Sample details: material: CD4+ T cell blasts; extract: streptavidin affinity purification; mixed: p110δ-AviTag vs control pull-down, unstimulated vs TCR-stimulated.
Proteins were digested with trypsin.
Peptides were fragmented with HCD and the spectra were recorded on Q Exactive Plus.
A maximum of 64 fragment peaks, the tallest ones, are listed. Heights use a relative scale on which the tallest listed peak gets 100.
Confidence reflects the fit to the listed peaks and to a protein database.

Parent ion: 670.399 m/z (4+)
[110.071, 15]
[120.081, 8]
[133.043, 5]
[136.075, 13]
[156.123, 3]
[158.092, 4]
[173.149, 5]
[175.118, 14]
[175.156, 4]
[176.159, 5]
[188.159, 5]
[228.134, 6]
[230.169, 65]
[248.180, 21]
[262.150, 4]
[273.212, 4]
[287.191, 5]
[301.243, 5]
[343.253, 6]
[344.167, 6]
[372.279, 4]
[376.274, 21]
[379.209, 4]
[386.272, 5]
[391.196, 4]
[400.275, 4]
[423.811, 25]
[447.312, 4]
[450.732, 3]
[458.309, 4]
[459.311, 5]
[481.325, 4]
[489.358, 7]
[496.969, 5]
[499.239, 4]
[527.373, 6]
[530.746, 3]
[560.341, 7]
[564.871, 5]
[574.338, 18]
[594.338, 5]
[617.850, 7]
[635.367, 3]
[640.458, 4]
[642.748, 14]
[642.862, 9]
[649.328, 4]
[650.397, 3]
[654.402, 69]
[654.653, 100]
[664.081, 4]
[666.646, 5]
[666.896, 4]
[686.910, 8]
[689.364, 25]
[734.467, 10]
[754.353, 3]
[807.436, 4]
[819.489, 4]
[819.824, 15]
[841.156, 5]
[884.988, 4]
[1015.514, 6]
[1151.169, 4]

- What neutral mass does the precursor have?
  The neutral mass is 2677.567 Da, from (m/z − 1.00728) × 4.

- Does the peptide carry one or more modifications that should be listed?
  Yes; a TMT 6/10/11-plex tag on the N-terminus, a TMT 6/10/11-plex tag on K7, oxidation on M9, a TMT 6/10/11-plex tag on K14 and a TMT 6/10/11-plex tag on K16.

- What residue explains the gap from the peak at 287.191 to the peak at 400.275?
  Gap of 113.084 observed, consistent with residue mass 113.084 for leucine or isoleucine (L/I).

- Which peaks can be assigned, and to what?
  y1 +K[+229.1629] = 376.274, y2 +L = 489.358, y3^2 +K[+229.1629] = 423.811, y4^2 +D = 481.325, y11^3 = 664.081, b1 +[+229.1629]-G = 287.191, b2 +L = 400.275, b4 +SS = 574.338, b5 +D = 689.364, a2 = 372.279, a3 = 459.311, parent-CH4SO^4 = 654.402, cleaved tag = 230.169, parent-CH4SO^4+i = 654.653

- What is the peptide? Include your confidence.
  [+229.1629]-GLSSDTK[+229.1629]PM[+15.9949]VNLDK[+229.1629]LK[+229.1629]
Chance of being right: 99%

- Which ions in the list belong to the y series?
  y1, y2, y3, y4 and y11.

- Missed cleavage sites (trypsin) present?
  After K14; 1 in total.

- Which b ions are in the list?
  b1, b2, b4 and b5.